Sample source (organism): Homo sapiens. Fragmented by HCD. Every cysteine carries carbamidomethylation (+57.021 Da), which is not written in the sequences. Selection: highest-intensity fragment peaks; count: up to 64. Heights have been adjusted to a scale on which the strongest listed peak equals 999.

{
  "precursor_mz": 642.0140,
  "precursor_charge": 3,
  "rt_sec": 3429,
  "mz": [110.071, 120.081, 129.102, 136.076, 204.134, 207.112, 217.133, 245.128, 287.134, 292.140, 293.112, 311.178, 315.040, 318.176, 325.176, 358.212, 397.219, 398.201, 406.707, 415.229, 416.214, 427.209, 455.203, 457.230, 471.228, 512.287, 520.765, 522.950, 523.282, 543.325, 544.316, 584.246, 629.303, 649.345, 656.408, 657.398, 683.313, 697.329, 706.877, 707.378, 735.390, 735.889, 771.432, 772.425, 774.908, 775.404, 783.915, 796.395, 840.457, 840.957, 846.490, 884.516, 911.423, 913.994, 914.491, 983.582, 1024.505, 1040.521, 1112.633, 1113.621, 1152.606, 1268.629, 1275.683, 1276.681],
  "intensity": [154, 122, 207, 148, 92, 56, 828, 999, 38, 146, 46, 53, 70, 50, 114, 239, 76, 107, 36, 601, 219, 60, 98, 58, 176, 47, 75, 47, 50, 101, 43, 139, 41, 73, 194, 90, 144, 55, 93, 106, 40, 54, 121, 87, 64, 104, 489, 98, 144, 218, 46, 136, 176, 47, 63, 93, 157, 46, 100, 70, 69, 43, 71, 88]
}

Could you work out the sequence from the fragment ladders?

Precursor neutral mass is 1923.020 Da (m/z 642.0140, charge state 3+).

y ladder, read from the C-terminal end, beginning with water plus a proton (19.018):
y2 204.134: +185.116 = maybe G + K; order not shown
y3 318.176: +114.042 = N
y4 415.229: +97.053 = P
y5 543.325: +128.096 = K
y6 656.408: +113.083 = L/I
y7 771.432: +115.024 = D
y8 884.516: +113.084 = L/I
y9 983.582: +99.066 = V
y10 1112.633: +129.051 = E
y11 1275.683: +163.050 = Y
Going from the last y ion to the whole peptide (MH+): 648.34 = residues left unassigned

b series, read from the N-terminus, beginning at a proton (1.007):
b2 245.128: +244.121 = maybe F + P, or L/I + M; order not shown
b3 358.212: +113.084 = L/I
b5 512.287: +154.075 = maybe G + P; order not shown
b6 649.345: +137.058 = H
b ion 1040.521: +391.176 = residues left unassigned
b ion 1268.629: +228.108 = maybe D + L/I, or E + V, or M + P; order not shown

These singly charged ions give only part of the sequence: (244.121 Da)L(154.075 Da)HYEVLDLKPN(185.116 Da). Mass does not tell L from I, so L stands for either.

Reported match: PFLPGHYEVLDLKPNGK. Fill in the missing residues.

The gap of 244.121 is PF, calculated 244.121.
The gap of 154.075 is PG, calculated 154.074.
The gap of 185.116 is GK, calculated 185.116.
Calculated mass 1923.025 Da; observed 1923.020 Da.

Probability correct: 0.99
Interpreted peaks:
y2 204.13
y3 318.18
y4 415.23
y5 543.33
y6 656.41
y7 771.43
y8 884.52
y9 983.58
y10 1112.63
y11 1275.68
y12²⁺ 706.88
y13²⁺ 735.39
y14²⁺ 783.92
y14³⁺ 522.95
y15²⁺ 840.46
y16²⁺ 913.99
b2 245.13
b3 358.21
b5 512.29
b6 649.35
b6²⁺ 325.18
b7²⁺ 406.71
b8²⁺ 471.23
b9 1040.52
b9²⁺ 520.77
b11 1268.63
y1-H2O 129.10
y4-H2O 397.22
y4-NH3 398.20
y14-H2O²⁺ 774.91
y14-NH3²⁺ 775.40
a2 217.13
int PGH 292.14
int YE 293.11
int PGHY 455.20
int EVLD 457.23
int PGHYE 584.25
int PGHYEV 683.31
imm H 110.07
imm F 120.08
imm Y 136.08
y14³⁺+i 523.28
y12²⁺+i 707.38
y13²⁺+i 735.89
y15²⁺+i 840.96
y16²⁺+i 914.49
y11+i 1276.68